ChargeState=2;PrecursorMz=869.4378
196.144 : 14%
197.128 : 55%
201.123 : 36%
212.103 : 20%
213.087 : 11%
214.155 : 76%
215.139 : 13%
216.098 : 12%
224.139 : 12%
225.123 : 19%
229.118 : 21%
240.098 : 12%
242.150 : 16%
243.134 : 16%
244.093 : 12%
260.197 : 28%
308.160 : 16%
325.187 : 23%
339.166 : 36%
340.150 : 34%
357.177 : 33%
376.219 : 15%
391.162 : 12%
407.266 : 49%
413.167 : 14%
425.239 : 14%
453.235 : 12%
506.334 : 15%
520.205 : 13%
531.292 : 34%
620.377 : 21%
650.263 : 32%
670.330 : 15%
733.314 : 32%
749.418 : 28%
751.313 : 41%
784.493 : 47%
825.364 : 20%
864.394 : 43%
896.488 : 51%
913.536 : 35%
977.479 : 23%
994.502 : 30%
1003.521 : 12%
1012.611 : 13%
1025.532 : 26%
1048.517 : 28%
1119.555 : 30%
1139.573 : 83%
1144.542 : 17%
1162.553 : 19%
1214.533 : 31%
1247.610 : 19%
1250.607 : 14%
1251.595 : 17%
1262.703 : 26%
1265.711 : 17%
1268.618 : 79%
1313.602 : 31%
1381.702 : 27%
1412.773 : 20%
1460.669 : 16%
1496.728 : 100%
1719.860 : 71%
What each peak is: y2 260.20, y3 407.27, y4 506.33, y5 620.38, y6 749.42, y7 896.49, y8 1025.53, y9 1139.57, y10 1268.62, y11 1381.70, y12 1496.73, b2 242.15, b3 357.18, y10-H2O 1250.61, y10-NH3 1251.60, b2-H2O 224.14, b2-NH3 225.12, b3-H2O 339.17, b3-NH3 340.15, b4-NH3 453.24, b7-NH3 825.36, b10-H2O 1214.53, b11-H2O 1313.60, b12-H2O 1460.67, a2 214.16, internal ID-CO 201.12, internal LE-CO 215.14, internal EN-CO 216.10, internal ID 229.12, internal LE 243.13, internal EN 244.09, internal NEF 391.16, internal ENEF 520.21
Interpretation: QIDLENEFENVFIK [confident, 99%]
Modifications: none
Calculated monoisotopic mass: 1736.8621 Da
Cleavages seen: 11 of 13
Protein match: Exocyst complex component SEC10 (SEC10, Q06245)
Location: 283-296
Taxon: Saccharomyces cerevisiae

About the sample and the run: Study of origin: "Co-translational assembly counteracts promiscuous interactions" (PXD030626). Organism: Saccharomyces cerevisiae. Recorded for this sample: material: affinity pull-down eluate. The proteins were cleaved with trypsin. Recorded on Orbitrap Fusion Lumos. These are deconvoluted peaks, so an ion of higher charge, the precursor included, can appear at its 1+ m/z.